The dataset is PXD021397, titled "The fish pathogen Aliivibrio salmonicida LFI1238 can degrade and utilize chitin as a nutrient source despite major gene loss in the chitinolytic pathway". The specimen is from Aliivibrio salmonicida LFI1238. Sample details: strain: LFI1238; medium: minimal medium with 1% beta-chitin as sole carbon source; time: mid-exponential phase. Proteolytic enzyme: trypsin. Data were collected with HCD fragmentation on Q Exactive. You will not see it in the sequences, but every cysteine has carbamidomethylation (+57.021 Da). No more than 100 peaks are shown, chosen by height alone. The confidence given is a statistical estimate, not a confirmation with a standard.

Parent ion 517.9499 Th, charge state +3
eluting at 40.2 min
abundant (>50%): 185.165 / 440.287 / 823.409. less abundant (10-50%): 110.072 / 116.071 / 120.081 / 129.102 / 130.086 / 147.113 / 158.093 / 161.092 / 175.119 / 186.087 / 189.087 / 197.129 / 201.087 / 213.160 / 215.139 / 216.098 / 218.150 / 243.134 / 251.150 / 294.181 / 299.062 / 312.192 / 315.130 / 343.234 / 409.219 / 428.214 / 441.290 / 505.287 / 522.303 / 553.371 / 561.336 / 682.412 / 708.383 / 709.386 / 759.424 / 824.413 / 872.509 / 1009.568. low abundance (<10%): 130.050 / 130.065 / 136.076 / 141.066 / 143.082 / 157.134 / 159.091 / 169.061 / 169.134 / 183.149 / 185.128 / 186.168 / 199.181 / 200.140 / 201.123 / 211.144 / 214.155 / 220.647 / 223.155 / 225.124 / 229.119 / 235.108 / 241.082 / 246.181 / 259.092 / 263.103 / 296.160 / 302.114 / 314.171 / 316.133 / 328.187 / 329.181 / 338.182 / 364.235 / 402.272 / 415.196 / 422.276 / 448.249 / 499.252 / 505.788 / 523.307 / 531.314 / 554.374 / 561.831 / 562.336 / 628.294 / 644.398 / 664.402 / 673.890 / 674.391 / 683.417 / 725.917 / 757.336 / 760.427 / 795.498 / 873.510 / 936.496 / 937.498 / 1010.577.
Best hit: NAEIAEELELPPVK
Confidence: firm
PTMs: none; Molecular formula: C69H114N16O24; Calculated monoisotopic mass: 1550.8192 Da; Mass error: +5.6 ppm; Residues whose order the peaks leave open: N1-A2
Fragment annotation: y_4 = 440.287 | b_2 = 186.087 | y_1 = 147.113 | b_3 = 315.130 | y_1-H2O = 129.102 | y_3 = 343.234 | y_4 iso1 = 441.290 | y_6 = 682.412 | y_1-NH3 = 130.086 | y_5 = 553.371 | a_2 = 158.093 | b_4 = 428.214 | internal-PPV = 294.181 | internal-AEI = 314.171 | y_4 2+ = 220.647 | y_4-H2O = 422.276 | y_6-H2O = 664.402 | y_7 = 795.498 | y_5 iso1 = 554.374 | y_6 iso1 = 683.417 | b_7 = 757.336 | b_3 iso1 = 316.133 | b_6 = 628.294 | b_5 = 499.252 | b_2-NH3 = 169.061 | y_2 = 246.181 | internal-AEI-H2O = 296.160
Probable second peptide in the scan: VIDWLAYR/2 at m/z 518.28, with y_1 = 175.119 | b_2 = 213.160 | b_3 = 328.187 | y_2 = 338.182 | y_3 = 409.219 | y_4 = 522.303 | y_5 = 708.383 | y_6 = 823.409 | y_7 = 936.496